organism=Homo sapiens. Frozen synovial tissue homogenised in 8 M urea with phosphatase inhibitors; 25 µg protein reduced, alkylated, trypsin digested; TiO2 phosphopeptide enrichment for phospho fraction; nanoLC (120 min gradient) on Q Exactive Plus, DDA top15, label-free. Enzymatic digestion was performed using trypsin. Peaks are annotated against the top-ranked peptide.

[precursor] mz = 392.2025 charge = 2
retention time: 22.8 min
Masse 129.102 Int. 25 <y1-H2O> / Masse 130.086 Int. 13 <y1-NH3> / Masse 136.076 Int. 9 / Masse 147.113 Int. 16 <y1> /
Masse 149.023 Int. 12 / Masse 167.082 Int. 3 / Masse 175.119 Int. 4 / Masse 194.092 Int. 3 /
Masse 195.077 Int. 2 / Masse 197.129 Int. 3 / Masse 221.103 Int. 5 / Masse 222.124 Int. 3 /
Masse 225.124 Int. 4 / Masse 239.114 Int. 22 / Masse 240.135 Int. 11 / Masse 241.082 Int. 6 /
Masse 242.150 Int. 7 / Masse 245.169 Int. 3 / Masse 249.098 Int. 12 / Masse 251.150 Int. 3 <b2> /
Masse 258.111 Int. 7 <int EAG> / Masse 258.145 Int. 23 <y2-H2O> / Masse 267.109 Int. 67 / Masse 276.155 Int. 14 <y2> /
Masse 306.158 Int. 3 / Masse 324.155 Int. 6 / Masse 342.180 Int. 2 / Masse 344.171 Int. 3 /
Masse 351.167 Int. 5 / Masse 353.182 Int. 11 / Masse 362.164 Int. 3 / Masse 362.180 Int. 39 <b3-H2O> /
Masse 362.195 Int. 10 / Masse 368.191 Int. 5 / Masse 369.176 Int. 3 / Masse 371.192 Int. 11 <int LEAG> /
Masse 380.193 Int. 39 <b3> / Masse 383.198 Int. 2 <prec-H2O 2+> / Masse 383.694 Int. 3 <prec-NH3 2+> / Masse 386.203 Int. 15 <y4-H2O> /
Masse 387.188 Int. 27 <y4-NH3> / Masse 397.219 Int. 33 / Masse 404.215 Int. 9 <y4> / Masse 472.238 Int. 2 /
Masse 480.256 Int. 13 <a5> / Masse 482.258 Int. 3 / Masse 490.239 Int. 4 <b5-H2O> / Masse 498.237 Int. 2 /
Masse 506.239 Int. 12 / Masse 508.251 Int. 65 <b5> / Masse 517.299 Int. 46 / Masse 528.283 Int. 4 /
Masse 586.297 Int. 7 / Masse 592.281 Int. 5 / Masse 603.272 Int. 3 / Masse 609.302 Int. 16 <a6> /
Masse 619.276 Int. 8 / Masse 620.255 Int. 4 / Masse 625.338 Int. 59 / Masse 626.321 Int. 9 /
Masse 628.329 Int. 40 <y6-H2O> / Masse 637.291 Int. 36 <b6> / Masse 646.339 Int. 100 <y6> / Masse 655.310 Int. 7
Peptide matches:
  HLEAGEK (95%)
Molecular formula: C33H54N10O12; Calculated monoisotopic mass: 782.3923 Da; Protein's organism: Homo sapiens; Observed mass: 782.390 Da; Order not shown by the fragments: A4-G5